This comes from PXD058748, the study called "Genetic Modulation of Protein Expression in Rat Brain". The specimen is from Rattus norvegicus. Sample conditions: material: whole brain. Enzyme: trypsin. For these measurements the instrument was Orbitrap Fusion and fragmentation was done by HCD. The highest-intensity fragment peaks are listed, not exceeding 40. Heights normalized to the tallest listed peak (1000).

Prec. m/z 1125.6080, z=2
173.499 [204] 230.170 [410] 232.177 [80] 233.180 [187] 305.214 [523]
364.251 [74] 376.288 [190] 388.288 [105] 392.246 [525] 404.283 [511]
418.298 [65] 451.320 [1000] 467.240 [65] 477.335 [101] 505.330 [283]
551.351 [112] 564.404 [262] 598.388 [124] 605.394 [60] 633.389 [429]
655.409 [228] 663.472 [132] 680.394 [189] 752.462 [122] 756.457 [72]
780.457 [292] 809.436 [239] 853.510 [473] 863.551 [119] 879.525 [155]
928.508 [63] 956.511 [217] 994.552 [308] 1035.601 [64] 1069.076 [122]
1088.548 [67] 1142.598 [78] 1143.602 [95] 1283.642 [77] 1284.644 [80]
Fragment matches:
- 305.214: cleaved tag
- 376.288: a1
- 404.283: b1
- 451.320: y1
- 551.351: b2
- 564.404: y2
- 663.472: y3
- 680.394: b3
- 809.436: b4
- 863.551: y5
- 928.508: a5
- 956.511: b5
- 1035.601: y7
Best hit: (tmtpro)-VFEEFMQGDAEVLK(tmtpro)
ID confidence: high, 90%
Chemical formula: C90[13C]14H162N18[15N]4O30S | Calculated monoisotopic mass: 2249.1899 Da | Precursor mass error: +5.1 ppm | Bond coverage: 10 of 13 | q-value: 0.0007 | Source protein: Inositol-trisphosphate 3-kinase A (Itpka, P17105) | Position in protein: 356-369 | Residues the ladder does not order: M6-Q7, G8-D9, A10-E11